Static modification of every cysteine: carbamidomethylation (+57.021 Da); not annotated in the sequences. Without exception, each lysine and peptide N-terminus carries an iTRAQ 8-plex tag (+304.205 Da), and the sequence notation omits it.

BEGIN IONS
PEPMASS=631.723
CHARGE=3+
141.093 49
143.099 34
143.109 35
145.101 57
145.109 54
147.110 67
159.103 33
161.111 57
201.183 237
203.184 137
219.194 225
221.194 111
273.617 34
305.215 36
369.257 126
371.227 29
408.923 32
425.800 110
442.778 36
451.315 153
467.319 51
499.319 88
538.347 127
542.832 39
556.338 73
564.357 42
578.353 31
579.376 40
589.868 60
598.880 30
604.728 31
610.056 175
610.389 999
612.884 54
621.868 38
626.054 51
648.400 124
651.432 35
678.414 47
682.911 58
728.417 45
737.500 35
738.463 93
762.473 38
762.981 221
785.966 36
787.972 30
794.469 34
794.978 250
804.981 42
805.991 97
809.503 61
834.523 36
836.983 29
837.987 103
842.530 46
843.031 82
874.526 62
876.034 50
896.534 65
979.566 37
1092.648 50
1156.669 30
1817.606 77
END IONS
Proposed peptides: {"KLM[Oxidation]SASLSK": "secure"}
Elemental formula: C62[13C]21H149N20[15N]3O23S; Monoisotopic mass: 1892.1533 Da; Intensity explained: 40%
Peaks accounted for: 610.389: prec-CH4SO(3+) | 451.315: y1 | 538.347: y2 | 369.257: b1(2+) | 425.800: b2(2+) | 738.463: y4 | 499.319: b3(2+) | 896.534: y6 | 809.503: y5 | 626.054: prec-NH3(3+) | 1092.648: y8-CH4SO | 678.414: b7(2+) | 542.832: b4(2+) | 621.868: b6(2+) | 979.566: y7-CH4SO | 305.215: tag ion | 737.500: b1 | 651.432: y3 | 578.353: b5(2+)

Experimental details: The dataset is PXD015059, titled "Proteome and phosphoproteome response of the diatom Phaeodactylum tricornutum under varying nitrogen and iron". In terms of species, the sample is from Phaeodactylum tricornutum. The instrument was LTQ Orbitrap Velos.